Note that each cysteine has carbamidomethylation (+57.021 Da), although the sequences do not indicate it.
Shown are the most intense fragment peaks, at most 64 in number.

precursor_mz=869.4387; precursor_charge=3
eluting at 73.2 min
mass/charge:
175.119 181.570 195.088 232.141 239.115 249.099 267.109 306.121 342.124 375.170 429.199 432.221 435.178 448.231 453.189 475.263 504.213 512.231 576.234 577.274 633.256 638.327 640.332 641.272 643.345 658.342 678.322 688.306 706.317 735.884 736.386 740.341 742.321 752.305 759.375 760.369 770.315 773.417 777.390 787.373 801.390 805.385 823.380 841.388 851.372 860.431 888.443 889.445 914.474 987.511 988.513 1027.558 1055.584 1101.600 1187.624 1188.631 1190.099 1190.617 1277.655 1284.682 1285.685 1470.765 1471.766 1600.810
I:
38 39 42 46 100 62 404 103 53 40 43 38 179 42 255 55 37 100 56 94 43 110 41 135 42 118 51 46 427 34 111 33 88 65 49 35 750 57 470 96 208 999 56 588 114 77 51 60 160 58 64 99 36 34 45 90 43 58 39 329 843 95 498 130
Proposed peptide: [Acetyl]-TTDKK[Acetyl]PK[Acetyl]SSETSYLLYYVNSR
Match confidence: 20%
Close rivals: [Acetyl]-TTDK[Acetyl]KPK[Acetyl]SSETSYLLYYVNSR [10%]; TTDK[Acetyl]K[Acetyl]PK[Acetyl]SSETSYLLYYVNSR [5%]
The peaks do not settle the modification site.
Explained peaks (best match): y1 = 175.119 | y4 = 475.263 | y5 = 638.327 | b5-18 = 640.332 | b5 = 658.342 | y6 = 801.390 | y7 = 914.474 | y8 = 1027.558 | y9 = 1190.617 | y10 = 1277.655

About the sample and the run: The origin of the sample is Saccharomyces cerevisiae. Conditions of this sample: material: cells; medium: medium lacking leucine and uracil. Protein cleavage by trypsin. Instrument: Orbitrap Eclipse; fragmentation: HCD.